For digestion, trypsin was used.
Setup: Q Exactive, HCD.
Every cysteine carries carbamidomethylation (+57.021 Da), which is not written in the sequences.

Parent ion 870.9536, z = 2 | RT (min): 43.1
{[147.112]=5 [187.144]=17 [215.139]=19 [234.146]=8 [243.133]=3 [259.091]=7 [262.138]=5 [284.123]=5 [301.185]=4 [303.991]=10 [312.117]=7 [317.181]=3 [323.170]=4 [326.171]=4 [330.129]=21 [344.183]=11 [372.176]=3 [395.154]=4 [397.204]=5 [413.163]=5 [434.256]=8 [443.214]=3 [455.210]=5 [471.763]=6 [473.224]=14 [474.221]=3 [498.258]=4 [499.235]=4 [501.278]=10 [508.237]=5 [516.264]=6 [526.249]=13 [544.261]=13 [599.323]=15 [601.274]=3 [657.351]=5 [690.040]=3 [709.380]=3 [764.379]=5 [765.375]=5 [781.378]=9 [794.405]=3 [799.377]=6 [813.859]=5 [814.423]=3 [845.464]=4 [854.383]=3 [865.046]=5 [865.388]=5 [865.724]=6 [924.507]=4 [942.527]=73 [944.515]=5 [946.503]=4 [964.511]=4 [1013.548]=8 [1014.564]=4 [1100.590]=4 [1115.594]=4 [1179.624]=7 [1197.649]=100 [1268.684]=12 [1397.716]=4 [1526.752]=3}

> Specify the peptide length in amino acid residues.
17 residues long.

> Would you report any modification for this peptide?
No, none to report.

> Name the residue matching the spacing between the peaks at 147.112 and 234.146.
Observed difference: 87.034. Matching residue: serine (S). Residue mass: 87.032.

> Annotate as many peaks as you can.
y_1 = 147.112, y_2 = 234.146, y_4 = 434.256, y_8 = 845.464, y_9 = 942.527, y_9++ = 471.763, y_10 = 1013.548, y_11 = 1100.590, y_12 = 1197.649, y_12++ = 599.323, y_13 = 1268.684, y_14 = 1397.716, y_15 = 1526.752, b_2 = 215.139, b_3 = 344.183, b_4 = 473.224, b_5 = 544.261, b_8 = 799.377, y_9-H2O = 924.507, y_12-H2O = 1179.624, b_3-H2O = 326.171, b_4-H2O = 455.210, b_5-H2O = 526.249, b_8-H2O = 781.378, a_2 = 187.144, a_5 = 516.264, int(LE) = 243.133, int(EE) = 259.091, int(EEA-H2O) = 312.117, int(PPQ) = 323.170, int(EEA) = 330.129, int(LEE) = 372.176, int(LEEA) = 443.214

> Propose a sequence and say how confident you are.
TLEEAPSAPPQSVTVSK
Confidence in the match: 0.99

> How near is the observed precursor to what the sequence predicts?
Calculation gives m/z 870.9543, hence an error of -0.9 ppm.

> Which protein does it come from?
Roundabout guidance receptor 1 (ROBO1, A0AAA9SYD9), residues 773 to 789.

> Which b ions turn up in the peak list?
b2, b3, b4, b5 and b8.